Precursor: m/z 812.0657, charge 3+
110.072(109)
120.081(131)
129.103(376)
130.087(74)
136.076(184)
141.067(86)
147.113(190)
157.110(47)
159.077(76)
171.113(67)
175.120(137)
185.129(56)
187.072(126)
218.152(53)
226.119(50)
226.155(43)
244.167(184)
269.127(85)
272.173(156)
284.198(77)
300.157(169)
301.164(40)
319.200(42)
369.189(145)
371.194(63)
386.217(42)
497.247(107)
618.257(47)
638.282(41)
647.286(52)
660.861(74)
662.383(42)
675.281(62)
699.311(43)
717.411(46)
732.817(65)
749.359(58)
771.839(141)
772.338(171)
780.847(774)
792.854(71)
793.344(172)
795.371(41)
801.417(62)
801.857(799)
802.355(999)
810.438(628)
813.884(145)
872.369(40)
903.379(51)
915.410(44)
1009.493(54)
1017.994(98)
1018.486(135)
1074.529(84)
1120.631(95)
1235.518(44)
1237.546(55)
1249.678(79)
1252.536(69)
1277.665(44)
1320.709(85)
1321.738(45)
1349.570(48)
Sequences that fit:
1. GTQITLYLRDDDKYEYSEPK (fairly high)
PTMs: none; Chemical formula: C108H164N26O38; Monoisotopic mass: 2433.1700 Da; Error: +2.2 ppm; Intensity explained: 19%; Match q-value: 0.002
Ion assignments:
  129.103 y1-H2O
  130.087 y1-NH3
  136.076 imm(Y)
  141.067 b2-H2O
  147.113 y1
  159.077 b2
  226.155 y2-H2O
  244.167 y2
  269.127 b3-H2O
  915.410 y7
  1017.994 y16²⁺
  1018.486 y16²⁺ iso1
  1074.529 y17²⁺

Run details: Digestion protease: trypsin. Fragmentation type: HCD.